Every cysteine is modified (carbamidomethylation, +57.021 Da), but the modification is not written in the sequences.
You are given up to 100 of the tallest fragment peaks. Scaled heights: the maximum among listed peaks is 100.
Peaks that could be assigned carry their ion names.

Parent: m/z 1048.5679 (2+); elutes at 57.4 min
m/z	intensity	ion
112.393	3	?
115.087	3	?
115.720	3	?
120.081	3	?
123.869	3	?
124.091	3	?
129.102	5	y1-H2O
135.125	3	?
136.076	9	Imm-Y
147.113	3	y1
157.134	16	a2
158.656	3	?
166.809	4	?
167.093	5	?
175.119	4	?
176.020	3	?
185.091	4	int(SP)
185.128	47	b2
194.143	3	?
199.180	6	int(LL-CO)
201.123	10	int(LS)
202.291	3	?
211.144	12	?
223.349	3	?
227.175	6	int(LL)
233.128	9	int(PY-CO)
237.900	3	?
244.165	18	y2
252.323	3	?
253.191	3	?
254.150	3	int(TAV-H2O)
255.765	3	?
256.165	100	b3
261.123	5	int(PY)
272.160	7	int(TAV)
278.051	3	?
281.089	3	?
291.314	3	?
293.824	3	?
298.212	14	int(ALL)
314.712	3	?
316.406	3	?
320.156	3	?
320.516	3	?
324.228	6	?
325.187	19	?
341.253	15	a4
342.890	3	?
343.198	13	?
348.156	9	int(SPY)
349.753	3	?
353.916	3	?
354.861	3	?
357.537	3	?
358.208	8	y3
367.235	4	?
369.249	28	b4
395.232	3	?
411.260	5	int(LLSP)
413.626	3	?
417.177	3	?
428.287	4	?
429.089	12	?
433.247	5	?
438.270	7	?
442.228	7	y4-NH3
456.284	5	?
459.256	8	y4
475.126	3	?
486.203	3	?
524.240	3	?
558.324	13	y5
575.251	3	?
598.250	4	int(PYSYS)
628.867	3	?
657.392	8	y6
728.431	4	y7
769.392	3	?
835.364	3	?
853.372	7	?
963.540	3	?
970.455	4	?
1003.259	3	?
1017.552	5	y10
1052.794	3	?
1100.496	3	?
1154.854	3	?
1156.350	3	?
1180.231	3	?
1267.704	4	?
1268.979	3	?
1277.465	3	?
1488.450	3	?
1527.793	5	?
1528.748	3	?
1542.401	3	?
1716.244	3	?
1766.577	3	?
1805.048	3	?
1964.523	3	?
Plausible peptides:
* IAALLSPYSYSTTAVVTNPK (confidence 90%)
* IAALSLPYSYSTTAVVTNPK (confidence 10%)
Monoisotopic mass: 2095.1201 Da | Error: +0.5 ppm | Backbone bonds with an ion: 11 of 19 | Protein match: Transthyretin (TTR, P02766) | Protein positions: 127-146 | Precursor neutral mass: 2095.121 Da

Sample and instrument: This sample is of Homo sapiens origin. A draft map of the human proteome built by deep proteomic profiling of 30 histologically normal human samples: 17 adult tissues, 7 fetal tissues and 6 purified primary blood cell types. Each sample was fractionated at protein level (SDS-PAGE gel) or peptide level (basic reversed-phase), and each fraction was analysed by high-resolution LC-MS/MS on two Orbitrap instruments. Conditions of this sample: clinical group: histologically normal; time: adult; material: monocytes; extract: SDS-PAGE gel protein fractionation; method: gel fractionation, LTQ Orbitrap Velos; fraction: 27. Fragment ions were generated by HCD.